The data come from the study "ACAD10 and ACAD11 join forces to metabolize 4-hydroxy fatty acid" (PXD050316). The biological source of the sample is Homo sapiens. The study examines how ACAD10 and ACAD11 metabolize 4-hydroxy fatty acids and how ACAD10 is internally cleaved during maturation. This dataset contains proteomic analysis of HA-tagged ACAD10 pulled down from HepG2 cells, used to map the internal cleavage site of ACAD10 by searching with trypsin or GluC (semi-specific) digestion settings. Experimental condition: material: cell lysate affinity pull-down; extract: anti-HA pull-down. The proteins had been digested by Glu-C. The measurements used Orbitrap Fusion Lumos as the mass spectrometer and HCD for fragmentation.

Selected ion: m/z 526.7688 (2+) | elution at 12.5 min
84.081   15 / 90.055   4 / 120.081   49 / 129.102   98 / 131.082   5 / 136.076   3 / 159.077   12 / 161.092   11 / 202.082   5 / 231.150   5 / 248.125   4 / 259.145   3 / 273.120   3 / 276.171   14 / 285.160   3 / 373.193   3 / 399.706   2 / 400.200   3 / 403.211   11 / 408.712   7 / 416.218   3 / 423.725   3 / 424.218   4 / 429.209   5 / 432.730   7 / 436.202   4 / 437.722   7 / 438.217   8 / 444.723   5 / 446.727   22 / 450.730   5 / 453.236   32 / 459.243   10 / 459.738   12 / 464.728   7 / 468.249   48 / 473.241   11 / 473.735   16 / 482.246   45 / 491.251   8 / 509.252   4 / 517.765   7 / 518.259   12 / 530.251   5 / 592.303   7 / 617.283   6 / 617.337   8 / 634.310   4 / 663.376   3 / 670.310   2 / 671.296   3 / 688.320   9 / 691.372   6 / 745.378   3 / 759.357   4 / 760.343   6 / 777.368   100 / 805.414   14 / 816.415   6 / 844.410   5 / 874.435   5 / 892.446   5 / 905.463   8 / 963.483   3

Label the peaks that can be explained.
- 84.081: imm K-NH3
- 90.055: y1
- 120.081: imm F
- 131.082: int. SA-CO
- 159.077: int. SA
- 161.092: y2
- 202.082: int. NS
- 248.125: y3
- 259.145: b2-NH3
- 273.120: int. NSA
- 276.171: b2
- 403.211: b6(2+)
- 436.202: b3
- 437.722: b7-H2O(2+)
- 438.217: b7-NH3(2+)
- 444.723: y8-NH3(2+)
- 446.727: b7(2+)
- 453.236: y8(2+)
- 473.241: b8-H2O(2+)
- 473.735: b8-NH3(2+)
- 482.246: b8(2+)
- 517.765: parent-H2O(2+)
- 518.259: parent-NH3(2+)
- 530.251: int. C[Carbamidomethyl]RVN
- 592.303: b4
- 617.337: y6
- 663.376: a5
- 691.372: b5
- 759.357: y7-H2O
- 760.343: y7-NH3
- 777.368: y7
- 805.414: b6
- 874.435: b7-H2O
- 892.446: b7
- 905.463: y8
- 963.483: b8

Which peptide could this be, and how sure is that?
FKC[Carbamidomethyl]RVNSAA
Certainty: 0.99

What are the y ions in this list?
y1, y2, y3, y6, y7 and y8.

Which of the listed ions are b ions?
b2, b3, b4, b5, b6, b7 and b8.